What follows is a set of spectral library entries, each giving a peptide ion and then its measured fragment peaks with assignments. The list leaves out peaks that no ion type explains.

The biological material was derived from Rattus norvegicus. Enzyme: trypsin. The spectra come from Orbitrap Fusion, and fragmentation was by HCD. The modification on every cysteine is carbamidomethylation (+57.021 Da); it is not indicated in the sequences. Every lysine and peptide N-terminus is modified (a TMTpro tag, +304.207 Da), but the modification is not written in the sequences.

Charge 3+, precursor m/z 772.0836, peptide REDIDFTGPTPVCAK
120.081 7 imm(F)
155.081 7 GP internal
169.133 43 PV-CO internal
171.113 11 PT-CO internal
181.097 8 PT-H2O internal
197.128 20 PV internal
199.108 5 PT internal
204.080 5 CA-CO internal
232.075 4 CA internal
238.118 5 TGP-H2O internal
256.129 4 TGP internal
305.214 21 tag ion
341.697 7 y3^2
353.196 28 b3^2
357.159 13 PVC internal
428.196 4 PVCA internal
439.758 7 y5^2
451.320 100 y1
458.246 6 b5-H2O^2
461.316 7 b1
467.251 58 b5^2
522.357 53 y2
540.786 6 b6^2
582.304 5 b7-H2O^2
590.358 4 b2
591.309 5 b7^2
610.814 6 b8-H2O^2
619.820 20 b8^2
668.346 11 b9^2
682.387 90 y3
688.358 12 b3-NH3
705.385 27 b3
709.865 10 b10-H2O^2
718.871 8 b10^2
781.456 16 y4
878.508 42 y5
916.470 9 b5-NH3
933.496 49 b5
979.555 4 y6
1080.565 8 b6
1153.617 7 a7
1163.605 5 b7-H2O
1181.614 4 b7
1210.639 4 a8
1220.622 4 b8-H2O
1238.629 11 b8
1364.715 5 y10-NH3
1381.752 8 y10
1382.752 10 y10+i
1408.738 12 a10
1418.724 6 b10-H2O
1436.732 5 b10
Estimated confidence: very high, 99%

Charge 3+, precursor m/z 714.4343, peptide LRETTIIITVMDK
173.128 22 TV-CO internal
187.144 3 TI-CO internal
197.128 7 TI-H2O internal
199.181 6 II-CO internal
201.123 7 TV internal
215.139 7 TI internal
227.176 3 II internal
305.214 28 tag ion
418.297 7 b1
444.267 6 b5-H2O^2
451.319 100 y1
453.271 15 b5^2
500.810 4 b6-H2O^2
509.814 51 b6^2
622.898 20 b8^2
664.416 48 b9-H2O^2
664.918 50 b9-H2O^2+i
673.422 8 b9^2
673.923 8 b9^2+i
697.387 52 y3
796.456 13 y4
877.542 3 a5
888.511 6 b5-NH3
897.502 12 y5
905.537 11 b5
990.627 23 a6
1001.594 6 b6-NH3
1010.590 3 y6
1018.621 29 b6
1103.709 18 a7
1114.678 4 b7-NH3
1131.705 24 b7
1216.794 8 a8
1244.789 5 b8
1327.825 6 b9-H2O
1690.966 3 b12
Estimated confidence: very high, 99%

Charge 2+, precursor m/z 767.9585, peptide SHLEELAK
223.155 15 HL-CO internal
251.150 23 HL internal
305.214 56 tag ion
364.252 14 a1
374.235 18 y4-NH3^2
392.246 88 b1
451.320 100 y1
501.310 23 a2
511.295 24 b2-H2O
522.358 41 y2
529.305 92 b2
614.393 24 a3
635.442 41 y3
642.388 42 b3
743.435 14 a4
764.482 19 y4
771.431 48 b4
872.481 11 a5
875.516 9 y5-H2O
893.526 18 y5
900.474 83 b5
985.559 8 a6
1006.608 15 y6
1013.558 47 b6
1084.593 23 b7
Estimated confidence: very high, 99%

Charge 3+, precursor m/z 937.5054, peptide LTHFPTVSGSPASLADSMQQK
120.081 23 imm(F)
141.102 7 PA-CO internal
169.097 16 PA internal
171.113 9 PT-CO internal
173.129 4 TV-CO internal
181.097 21 PT-H2O internal
187.108 4 VS internal
199.108 13 PT internal
201.123 9 TV internal
238.119 21 SPA-H2O internal
239.114 4 TH internal
256.129 20 SPA internal
280.166 12 PTV-H2O internal
298.176 4 PTV internal
305.214 33 tag ion
328.706 44 b3^2
386.182 5 THF internal
390.303 16 a1
402.240 42 b4^2
418.298 51 b1
442.228 4 PTVSG internal
451.320 77 y1
492.285 39 b6-H2O^2
501.290 14 b6^2
501.335 14 b2-H2O
519.346 40 b2
529.261 4 PTVSGS internal
541.819 13 b7-H2O^2
550.825 8 b7^2
555.277 7 PASLAD internal
561.368 8 y2-H2O
562.352 27 y2-NH3
579.378 39 y2
585.336 9 b8-H2O^2
613.846 5 b9-H2O^2
628.411 24 a3
638.394 20 b3-H2O
656.405 100 b3
657.362 29 b10-H2O^2
666.368 14 b10^2
689.427 9 y3-H2O
690.409 27 y3-NH3
705.888 7 b11-H2O^2
707.436 13 y3
750.412 6 b12^2
775.478 53 a4
784.923 12 b13-H2O^2
803.474 87 b4
838.479 13 y4
885.989 4 b15^2
925.509 23 y5
1001.576 4 b6
1040.539 15 y6
1100.640 6 b7
1111.572 12 y7
1224.655 5 y8
1311.689 4 y9
1313.714 9 b10-H2O
1331.721 5 b10
1479.775 6 y11
Estimated confidence: very high, 99%